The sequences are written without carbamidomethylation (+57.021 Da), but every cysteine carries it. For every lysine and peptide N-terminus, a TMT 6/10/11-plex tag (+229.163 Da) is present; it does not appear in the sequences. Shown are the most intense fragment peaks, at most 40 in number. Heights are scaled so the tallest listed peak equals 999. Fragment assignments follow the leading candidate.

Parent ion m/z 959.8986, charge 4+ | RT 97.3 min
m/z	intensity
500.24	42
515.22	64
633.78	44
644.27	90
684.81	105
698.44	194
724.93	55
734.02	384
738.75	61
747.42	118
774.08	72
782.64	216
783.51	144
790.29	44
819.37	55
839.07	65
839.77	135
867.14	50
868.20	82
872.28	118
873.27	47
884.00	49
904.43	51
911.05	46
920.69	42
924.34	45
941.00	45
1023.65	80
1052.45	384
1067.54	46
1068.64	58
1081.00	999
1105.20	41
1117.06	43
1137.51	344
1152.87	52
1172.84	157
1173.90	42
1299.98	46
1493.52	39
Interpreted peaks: 515.22 [y4]; 644.27 [y5 +E]; 872.28 [y7 +DL]; 1023.65 [y18++]; 1052.45 [y19++ +G]; 1137.51 [y21++ +LG]; 1172.84 [y22++ +A]; 500.24 [b3 +AAQ]; 1493.52 [b11]; 747.42 [b11++]; 782.64 [b12++ +A]; 839.77 [b13++ +L]; 868.20 [b14++ +G]; 1067.54 [b18++]; 1117.06 [b19++ +V]; 698.44 [b11-H3PO4++]; 734.02 [b12-H3PO4++]; 904.43 [b16-H3PO4++]; 873.27 [y7 isotope]
Best hit: AAQQDS[+79.9663]DS[+79.9663]DGEALGGNPMVAGFQDDVDLEDQPR
Match probability: 0.90
Next best: n/a
Monoisotopic mass: 3835.5760 Da
Error: -2.8 ppm
Cleavages seen: 11 of 32
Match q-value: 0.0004
Species: Homo sapiens
Order not fixed by the main ion series: A1-Q3, Q4-E11, N16-M18, A20-V26, D27-L28, D30-R33

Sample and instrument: organism=Homo sapiens. Nuclear/cytosolic fractionation; LysC/trypsin digestion, TMT labelling and pooling, Fe-NTA phosphopeptide enrichment, high-pH reversed-phase fractionation (6 fractions); nanoLC on Accucore150 C18, Orbitrap Fusion Lumos, SPS-MS3 TMT. The sample: strain: HEK293T; material: cells; extract: phosphopeptide enrichment (Fe-NTA); fraction: 3. Digested with trypsin. Precursors were fragmented using CID; instrument: Orbitrap Fusion Lumos. Low-resolution MS/MS; allow 0.5 m/z on fragment masses.